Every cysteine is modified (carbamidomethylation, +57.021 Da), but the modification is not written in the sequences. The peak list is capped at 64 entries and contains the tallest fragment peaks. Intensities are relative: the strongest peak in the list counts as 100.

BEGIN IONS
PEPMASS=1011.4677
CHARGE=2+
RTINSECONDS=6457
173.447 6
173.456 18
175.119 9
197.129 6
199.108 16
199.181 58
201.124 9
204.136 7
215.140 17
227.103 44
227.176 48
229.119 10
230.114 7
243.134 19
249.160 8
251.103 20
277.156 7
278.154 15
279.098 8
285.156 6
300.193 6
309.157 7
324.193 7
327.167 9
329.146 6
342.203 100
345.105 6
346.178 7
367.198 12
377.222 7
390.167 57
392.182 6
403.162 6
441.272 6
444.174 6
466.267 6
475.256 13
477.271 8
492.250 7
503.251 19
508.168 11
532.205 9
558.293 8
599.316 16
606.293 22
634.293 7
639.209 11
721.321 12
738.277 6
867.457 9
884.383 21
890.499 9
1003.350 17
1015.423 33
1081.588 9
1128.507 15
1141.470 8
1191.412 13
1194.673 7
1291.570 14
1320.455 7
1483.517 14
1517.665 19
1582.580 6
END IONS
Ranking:
1. LLDYPEYIMYDNDVMK - very strong
Modifications: none | Molecular formula: C92H136N18O29S2 | Calculated mass: 2020.9162 Da | Share of listed intensity explained: 65% | Protein match: Bifunctional glycosyltransferase/methyltransferase (trmB, Q8R6G8) | Species: Fusobacterium nucleatum | Order not fixed by the main ion series: P5-E6, M15-K16
Explained peaks: 199.11 is PE-CO internal, 199.18 is a2, 201.12 is LD-CO internal, 227.10 is PE internal, 227.18 is b2, 229.12 is LD internal, 249.16 is YI-CO internal, 251.10 is DY-CO internal, 277.16 is YI internal, 278.15 is y2, 279.10 is DY internal, 324.19 is b3-H2O, 329.15 is NDV internal, 342.20 is b3, 345.11 is DND internal, 377.22 is y3, 390.17 is YPE internal, 392.18 is LDY internal, 444.17 is DNDV internal, 492.25 is y4, 503.25 is PEYI internal, 508.17 is YDND internal, 606.29 is y5, 634.29 is PEYIM internal, 721.32 is y6, 884.38 is y7, 1015.42 is y8, 1128.51 is y9, 1291.57 is y10, 1517.67 is y12

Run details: Material from Fusobacterium nucleatum subsp. nucleatum ATCC 23726 was analysed. Recorded for this sample: strain: ATCC 23726; material: cells; genome: NZ_CP028109.1. Protease used: trypsin. Acquisition details: instrument Orbitrap Fusion, fragmentation HCD.